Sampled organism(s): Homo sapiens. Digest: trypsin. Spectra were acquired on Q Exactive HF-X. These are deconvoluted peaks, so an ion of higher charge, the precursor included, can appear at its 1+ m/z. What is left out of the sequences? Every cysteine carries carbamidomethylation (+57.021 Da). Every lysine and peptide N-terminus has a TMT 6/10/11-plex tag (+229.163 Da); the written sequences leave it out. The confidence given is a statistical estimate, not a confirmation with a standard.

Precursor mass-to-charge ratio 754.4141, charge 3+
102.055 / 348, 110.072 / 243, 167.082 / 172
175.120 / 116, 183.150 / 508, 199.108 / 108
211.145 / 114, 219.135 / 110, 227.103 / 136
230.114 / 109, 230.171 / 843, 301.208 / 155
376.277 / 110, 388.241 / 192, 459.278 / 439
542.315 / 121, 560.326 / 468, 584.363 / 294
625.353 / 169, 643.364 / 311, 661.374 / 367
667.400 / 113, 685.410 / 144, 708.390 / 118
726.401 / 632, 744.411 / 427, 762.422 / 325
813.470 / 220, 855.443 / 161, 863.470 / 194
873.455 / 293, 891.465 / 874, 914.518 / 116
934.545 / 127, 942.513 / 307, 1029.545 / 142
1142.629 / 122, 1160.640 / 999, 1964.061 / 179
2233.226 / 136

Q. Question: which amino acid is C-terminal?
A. Leucine or isoleucine (L/I).

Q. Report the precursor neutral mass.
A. It is 2260.220 Da, since (m/z − 1.00728) × 3 gives that value.

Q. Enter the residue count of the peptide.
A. It has 17 residues.

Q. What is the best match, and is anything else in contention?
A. ASATTTEPLPEKTQESL
Chance of being right: 0.99
Could also be: -

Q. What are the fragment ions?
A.
ion	m/z
immonium E	102.055
internal PL-CO	183.150
internal EP-CO	199.108
internal PL	211.145
y2	219.135
internal EP	227.103
internal TQ	230.114
intact tag	230.171
b1	301.208
b2	388.241
b3	459.278
b4-H2O	542.315
b4	560.326
internal PEK	584.363
b5-H2O	643.364
b5	661.374
internal PEKT	685.410
b6-H2O	744.411
b6	762.422
internal PEKTQ	813.470
a7	863.470
b7-H2O	873.455
b7	891.465
y6	934.545
internal PEKTQE	942.513
y8-H2O	1142.629
y8	1160.640